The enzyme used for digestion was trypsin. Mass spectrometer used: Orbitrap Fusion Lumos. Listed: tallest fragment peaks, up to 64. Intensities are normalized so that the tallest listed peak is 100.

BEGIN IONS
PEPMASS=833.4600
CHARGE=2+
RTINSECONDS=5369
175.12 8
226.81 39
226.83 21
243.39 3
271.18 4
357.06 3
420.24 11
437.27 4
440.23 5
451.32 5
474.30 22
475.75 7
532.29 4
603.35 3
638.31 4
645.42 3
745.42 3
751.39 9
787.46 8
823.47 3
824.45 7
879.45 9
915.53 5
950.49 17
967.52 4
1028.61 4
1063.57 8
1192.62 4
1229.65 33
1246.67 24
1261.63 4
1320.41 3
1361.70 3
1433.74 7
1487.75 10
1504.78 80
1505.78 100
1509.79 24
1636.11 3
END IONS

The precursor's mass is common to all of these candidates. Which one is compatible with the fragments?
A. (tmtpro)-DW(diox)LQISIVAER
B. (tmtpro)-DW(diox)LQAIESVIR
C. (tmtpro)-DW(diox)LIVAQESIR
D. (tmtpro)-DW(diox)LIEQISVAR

(B)
b and y ions matched to peaks: 9 for A, 14 for B, 7 for C and 7 for D.

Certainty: probable
Peak identities:
- 175.12: y1
- 474.30: y4
- 603.35: y5
- 787.46: y7
- 915.53: y8
- 1028.61: y9
- 1246.67: y10
- 420.24: b1
- 638.31: b2
- 751.39: b3
- 879.45: b4
- 950.49: b5
- 1063.57: b6
- 1192.62: b7
- 271.18: y2-NH3
- 1229.65: y10-NH3
- 1261.63: b8-H2O
- 1361.70: b9-NH3
- 824.45: prec-H2O²⁺